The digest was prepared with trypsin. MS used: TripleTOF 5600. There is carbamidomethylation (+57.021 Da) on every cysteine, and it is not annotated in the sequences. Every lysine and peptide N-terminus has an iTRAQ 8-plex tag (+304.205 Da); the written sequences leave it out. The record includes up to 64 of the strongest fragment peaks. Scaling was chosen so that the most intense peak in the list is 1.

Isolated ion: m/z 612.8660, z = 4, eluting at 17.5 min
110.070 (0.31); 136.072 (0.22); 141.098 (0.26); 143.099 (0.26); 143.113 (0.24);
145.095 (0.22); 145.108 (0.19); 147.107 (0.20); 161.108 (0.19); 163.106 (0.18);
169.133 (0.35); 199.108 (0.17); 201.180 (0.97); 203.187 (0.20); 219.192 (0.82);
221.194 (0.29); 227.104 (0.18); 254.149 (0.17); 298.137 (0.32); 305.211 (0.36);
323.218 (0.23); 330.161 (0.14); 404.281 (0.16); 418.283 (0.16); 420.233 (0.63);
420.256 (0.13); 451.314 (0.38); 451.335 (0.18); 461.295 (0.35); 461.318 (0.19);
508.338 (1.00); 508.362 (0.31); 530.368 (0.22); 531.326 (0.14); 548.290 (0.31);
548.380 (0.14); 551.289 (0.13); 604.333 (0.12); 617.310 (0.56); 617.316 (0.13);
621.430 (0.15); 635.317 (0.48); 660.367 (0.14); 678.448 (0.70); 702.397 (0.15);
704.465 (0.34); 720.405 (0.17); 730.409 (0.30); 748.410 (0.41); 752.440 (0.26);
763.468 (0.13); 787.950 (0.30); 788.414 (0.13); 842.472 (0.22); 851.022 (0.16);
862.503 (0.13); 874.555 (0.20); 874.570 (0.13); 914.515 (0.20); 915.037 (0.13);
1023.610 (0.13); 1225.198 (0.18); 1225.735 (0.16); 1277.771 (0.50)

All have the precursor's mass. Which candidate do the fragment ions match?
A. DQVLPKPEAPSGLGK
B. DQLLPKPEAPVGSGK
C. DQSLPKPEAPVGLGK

C

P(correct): 99%
Identified fragments: 254.149 [internal PVG], 298.137 [internal PEA], 305.211 [intact tag], 420.233 [b1+], 451.314 [y1+], 508.338 [y2+], 548.290 [b2+], 617.316 [b3-H2O+], 621.430 [y3+], 678.448 [y4+], 730.409 [b4-H2O+], 748.410 [b4+], 752.440 [b8++], 787.950 [b9++], 851.022 [y11++], 874.570 [y6+], 914.515 [b12++], 1277.771 [b6+]